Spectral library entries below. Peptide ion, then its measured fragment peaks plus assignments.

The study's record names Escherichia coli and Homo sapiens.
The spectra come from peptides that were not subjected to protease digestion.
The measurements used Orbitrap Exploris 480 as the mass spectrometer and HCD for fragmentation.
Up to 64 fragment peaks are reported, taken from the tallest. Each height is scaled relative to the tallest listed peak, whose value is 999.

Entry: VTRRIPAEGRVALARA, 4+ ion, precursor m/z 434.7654
110.071: 255; 120.081: 163; 129.102: 999; 136.076: 157; 141.102: 61
143.082: 86; 144.066: 188; 173.128: 120 = a2+; 187.108: 80; 187.144: 96
189.087: 202; 191.085: 109; 201.124: 82 = b2+; 203.122: 130; 205.118: 132
213.086: 98; 215.138: 102; 216.136: 59; 217.082: 60; 231.118: 85
240.135: 55; 257.166: 134 = b4++; 291.197: 147; 317.192: 85 = y3+; 379.558: 104 = b10+++
407.259: 158 = y8++; 412.506: 72; 412.754: 68; 417.006: 872; 417.259: 775
420.002: 144; 420.255: 129; 424.010: 87; 426.731: 83; 430.275: 157 = y4+
430.510: 82 = parent-NH3++++; 430.761: 57 = parent-NH3++++ 13C; 462.273: 112 = b8++; 471.778: 82 = y9++; 490.301: 87
501.315: 110 = y5+; 506.969: 61; 507.300: 160 = y10++; 507.795: 59; 516.971: 62
520.303: 74; 540.653: 288; 546.321: 57 = y15+++; 555.823: 336 = y11++; 560.324: 142 = b10-NH3++
565.300: 72; 571.305: 249; 595.854: 54; 600.380: 65 = y6+; 609.863: 79 = b11-NH3++
612.361: 55 = y12++; 637.363: 87; 646.371: 100; 651.346: 97; 656.337: 70
668.372: 54; 733.397: 161; 800.429: 66; 807.927: 75
How sure: firm

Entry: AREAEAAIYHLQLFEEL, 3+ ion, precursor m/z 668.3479
110.071: 304 = imm H; 120.081: 498 = imm F; 129.102: 341; 132.102: 396 = y1+; 134.994: 65
136.076: 229 = imm Y; 159.092: 47; 173.129: 54; 183.149: 40; 187.144: 34
193.097: 42; 197.129: 177; 199.109: 29; 201.124: 64; 213.086: 34
215.139: 34; 225.124: 30; 227.102: 37; 231.096: 36 = int(EE-CO); 241.082: 86 = int(EE-H2O)
242.151: 64 = int(LQ); 243.134: 438 = y2-H2O+; 249.125: 43 = int(FE-CO); 259.092: 80 = int(EE); 261.144: 32 = y2+
277.119: 74 = int(FE); 372.176: 35 = y3-H2O+; 406.162: 30 = int(FEE); 464.770: 84; 465.019: 58
542.780: 44; 556.778: 358 = b10++; 599.325: 50; 613.321: 301 = b11++; 619.352: 33
619.690: 51; 621.833: 119; 628.304: 35 = b6+; 655.362: 43; 663.353: 121
677.350: 999 = b12++; 699.343: 80 = b7+; 711.887: 31; 719.895: 114; 725.381: 36 = b13-NH3++
733.893: 581 = b13++; 768.418: 30; 784.429: 58 = a8+; 793.431: 106; 807.426: 171 = b14++
812.429: 173 = b8+; 836.441: 29; 857.948: 34; 858.451: 47; 863.439: 29 = b15-NH3++
871.950: 244 = b15++; 922.482: 31; 931.480: 30; 936.471: 103 = b16++; 947.496: 55 = a9+
975.491: 334 = b9+; 1112.551: 114 = b10+; 1197.639: 32 = a11+; 1225.637: 72 = b11+
How sure: firm

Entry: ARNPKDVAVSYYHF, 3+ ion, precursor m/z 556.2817
110.071: 676 = imm H; 120.081: 432 = imm F; 127.050: 45; 129.102: 999; 131.081: 49
136.076: 285 = imm Y; 143.118: 93 = int(VA-CO); 156.077: 124; 159.076: 58; 159.092: 75
159.113: 57 = int(VS-CO); 169.098: 46 = int(VS-H2O); 169.134: 60; 171.113: 76 = int(VA); 173.128: 70
175.119: 55; 183.149: 48; 186.124: 64; 187.108: 152 = int(VS); 201.123: 52
211.119: 50 = b2-NH3+; 215.102: 46 = int(DV); 226.121: 46; 226.154: 65 = int(PK); 240.136: 48
301.129: 49 = int(YH); 303.145: 320 = y2+; 332.680: 85 = b6-H2O++; 341.685: 226 = b6++; 342.188: 233 = b3+
345.225: 55; 377.220: 155; 389.245: 50; 391.220: 107 = b7++; 412.741: 160
426.741: 60 = b8++; 444.294: 97; 456.269: 148; 462.278: 56; 466.207: 83 = y3+
476.268: 54 = b9++; 498.289: 67; 532.313: 65; 538.299: 77; 552.319: 45
567.341: 120 = b5+; 629.265: 44 = y4+; 638.377: 51; 653.374: 64; 653.870: 145
657.864: 48; 682.364: 232 = b6+; 703.404: 45; 708.906: 44; 716.302: 233 = y5+
717.325: 66; 746.921: 47; 753.402: 76; 781.433: 60 = b7+; 815.369: 159 = y6+
852.472: 64 = b8+; 886.409: 149 = y7+; 963.547: 58; 964.552: 58
How sure: firm